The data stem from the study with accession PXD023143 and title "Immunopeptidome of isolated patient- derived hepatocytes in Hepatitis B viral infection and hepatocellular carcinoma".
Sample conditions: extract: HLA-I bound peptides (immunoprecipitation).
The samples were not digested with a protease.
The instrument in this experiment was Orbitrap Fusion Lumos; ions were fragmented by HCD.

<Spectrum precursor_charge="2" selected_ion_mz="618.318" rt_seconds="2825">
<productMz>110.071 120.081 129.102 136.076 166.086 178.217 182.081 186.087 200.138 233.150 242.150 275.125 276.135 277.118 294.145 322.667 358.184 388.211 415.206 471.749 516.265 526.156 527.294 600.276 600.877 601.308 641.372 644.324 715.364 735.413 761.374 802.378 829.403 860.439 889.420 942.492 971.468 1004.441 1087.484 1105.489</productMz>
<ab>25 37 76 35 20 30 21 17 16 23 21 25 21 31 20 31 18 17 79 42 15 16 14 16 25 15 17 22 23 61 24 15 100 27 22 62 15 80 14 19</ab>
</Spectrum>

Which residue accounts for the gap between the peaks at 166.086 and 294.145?
The peaks are 128.059 apart, matching glutamine (Q) with residue mass 128.059.

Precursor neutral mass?
The calculation (m/z − 1.00728) × 2 returns 1234.621 Da.

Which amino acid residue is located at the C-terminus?
F (phenylalanine).

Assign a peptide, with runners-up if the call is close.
{"HHLQQANIQF": "99%"}

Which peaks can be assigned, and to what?
110.071 [imm. H] | 120.081 [imm. F] | 166.086 [y1] | 186.087 [int(AN)] | 242.150 [int(LQ)] | 275.125 [b2] | 276.135 [y2-H2O] | 277.118 [y2-NH3] | 294.145 [y2] | 322.667 [b5^2] | 358.184 [b6^2] | 388.211 [b3] | 415.206 [b7^2] | 471.749 [b8^2] | 516.265 [b4] | 644.324 [b5] | 715.364 [b6] | 829.403 [b7] | 942.492 [b8]

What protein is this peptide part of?
Cytoplasmic dynein 1 heavy chain 1 (DYNC1H1, Q14204), residues 3534 to 3543.

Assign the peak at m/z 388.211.
m/z 388.211 represents b3, namely the first 3 residues (HHL), charge 1+.

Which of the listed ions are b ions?
b2, b3, b4, b5, b6, b7 and b8.